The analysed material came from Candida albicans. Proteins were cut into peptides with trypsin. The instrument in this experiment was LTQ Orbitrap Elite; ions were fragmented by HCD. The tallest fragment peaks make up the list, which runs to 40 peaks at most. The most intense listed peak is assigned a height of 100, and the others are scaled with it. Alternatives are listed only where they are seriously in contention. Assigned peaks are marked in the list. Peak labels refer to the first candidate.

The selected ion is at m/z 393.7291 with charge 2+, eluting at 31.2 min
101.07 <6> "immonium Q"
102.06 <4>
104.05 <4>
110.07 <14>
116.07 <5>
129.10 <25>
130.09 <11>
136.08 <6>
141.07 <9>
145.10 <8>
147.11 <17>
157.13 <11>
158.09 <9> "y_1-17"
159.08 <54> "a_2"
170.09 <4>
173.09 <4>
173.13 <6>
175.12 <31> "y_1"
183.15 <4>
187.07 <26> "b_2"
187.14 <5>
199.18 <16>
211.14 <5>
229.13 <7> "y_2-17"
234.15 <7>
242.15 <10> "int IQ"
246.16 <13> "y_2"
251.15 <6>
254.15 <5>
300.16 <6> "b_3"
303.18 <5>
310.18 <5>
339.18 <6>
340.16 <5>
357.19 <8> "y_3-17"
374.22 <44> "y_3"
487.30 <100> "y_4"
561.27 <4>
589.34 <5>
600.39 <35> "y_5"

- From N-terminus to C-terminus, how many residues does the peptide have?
  A total of 7 residues.

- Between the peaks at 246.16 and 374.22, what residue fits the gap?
  Between the peaks lies a gap of 128.06, matching glutamine (Q), for which the residue mass is 128.06.

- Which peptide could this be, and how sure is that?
  DAIIQAR
Match confidence: 99%

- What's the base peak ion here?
  The m/z 487.30 peak is y_4, meaning the last 4 residues (IQAR), charge 1+.

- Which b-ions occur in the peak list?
  b2 and b3.

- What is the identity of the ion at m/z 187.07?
  At m/z 187.07 the ion is b_2, which denotes the first 2 residues (DA), charge 1+.

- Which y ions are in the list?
  y1, y2, y3, y4 and y5.